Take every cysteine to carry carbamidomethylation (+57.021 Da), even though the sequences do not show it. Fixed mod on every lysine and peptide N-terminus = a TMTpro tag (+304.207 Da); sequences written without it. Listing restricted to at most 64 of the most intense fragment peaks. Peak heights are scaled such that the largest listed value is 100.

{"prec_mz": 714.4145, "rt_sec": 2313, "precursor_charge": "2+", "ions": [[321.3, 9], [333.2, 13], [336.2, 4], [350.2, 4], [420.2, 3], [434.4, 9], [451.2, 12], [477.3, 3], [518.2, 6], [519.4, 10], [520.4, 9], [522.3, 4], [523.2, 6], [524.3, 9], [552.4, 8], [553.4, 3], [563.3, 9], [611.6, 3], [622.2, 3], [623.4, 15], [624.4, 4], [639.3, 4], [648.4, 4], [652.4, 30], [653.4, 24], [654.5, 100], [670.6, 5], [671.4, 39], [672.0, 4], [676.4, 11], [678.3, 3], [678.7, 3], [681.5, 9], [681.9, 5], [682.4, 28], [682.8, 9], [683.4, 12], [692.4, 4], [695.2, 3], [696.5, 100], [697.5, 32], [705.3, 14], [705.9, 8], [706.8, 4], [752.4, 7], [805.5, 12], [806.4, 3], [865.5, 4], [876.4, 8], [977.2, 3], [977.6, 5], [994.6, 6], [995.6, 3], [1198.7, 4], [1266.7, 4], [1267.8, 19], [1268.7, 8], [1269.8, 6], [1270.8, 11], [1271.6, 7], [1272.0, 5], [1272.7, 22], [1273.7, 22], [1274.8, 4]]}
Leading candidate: EEIEATK (likely); alternatively EELEATK (unlikely)
Leucine and isoleucine cannot be told apart here.
Ions assigned, taking the likeliest candidate: {"y3": 623.4, "parent-H2O++": 705.3, "b4": 805.5, "y1": 451.2, "b3": 676.4, "b1 or y1-NH3": 434.4, "b2": 563.3, "y2": 552.4, "b5": 876.4, "y4": 752.4, "y6": 994.6, "y3 isotope": 624.4, "y5": 865.5, "a3": 648.4, "b4 isotope": 806.4, "y2 isotope": 553.4, "y6 isotope": 995.6}

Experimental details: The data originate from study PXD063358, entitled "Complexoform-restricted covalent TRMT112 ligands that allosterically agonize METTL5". Source species: Homo sapiens. The sample: strain: Ramos; material: cells; extract: streptavidin enrichment of probe-labelled proteins (protein-directed ABPP); method: TMT multiplex, MS3, Orbitrap; multiplexed conditions: DMSO or competitors FWG-1A, FWG-1B, FWG-2A, FWG-2B (50 µM, 3 h) followed by alkyne probes FWG-3A, FWG-3B, FWG-4A, FWG-4B (10 µM, 1 h); fraction: 03. Protein cleavage by trypsin. Precursor fragmentation: CID. The fragment scans are low resolution (about ±0.5 m/z).